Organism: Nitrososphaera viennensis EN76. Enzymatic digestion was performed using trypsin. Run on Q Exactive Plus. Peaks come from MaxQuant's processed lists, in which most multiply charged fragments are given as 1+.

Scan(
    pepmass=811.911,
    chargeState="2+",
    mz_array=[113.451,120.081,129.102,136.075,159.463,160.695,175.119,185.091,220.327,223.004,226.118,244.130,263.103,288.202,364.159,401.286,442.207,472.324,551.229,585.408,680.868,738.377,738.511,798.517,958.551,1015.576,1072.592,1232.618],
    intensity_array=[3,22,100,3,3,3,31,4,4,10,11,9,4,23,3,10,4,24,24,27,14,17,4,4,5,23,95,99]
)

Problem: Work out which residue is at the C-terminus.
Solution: R, arginine.

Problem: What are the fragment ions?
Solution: immonium F at 120.08, y1 at 175.12, internal DK at 244.13, b2 at 263.10, y2 at 288.20, y3 at 401.29, y4 at 472.32, b4 at 551.23, y5 at 585.41, y12^2 at 680.87, y13^2 at 738.38, y7 at 798.52, y8 at 958.55, y9 at 1015.58, y10 at 1072.59, y11 at 1232.62

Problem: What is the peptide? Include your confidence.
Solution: FDKC(cam)GGC(cam)NVLAILR, probability 0.99

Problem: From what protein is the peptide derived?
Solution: Probable cytosol aminopeptidase (pepA, A0A060HHF3), residues 283 to 296.

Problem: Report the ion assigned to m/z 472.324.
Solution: At m/z 472.324: y4, corresponding to the last 4 residues (AILR), charge 1+.

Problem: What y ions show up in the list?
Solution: y1, y2, y3, y4, y5, y7, y8, y9, y10, y11, y12 and y13.

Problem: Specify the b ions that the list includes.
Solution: b2 and b4.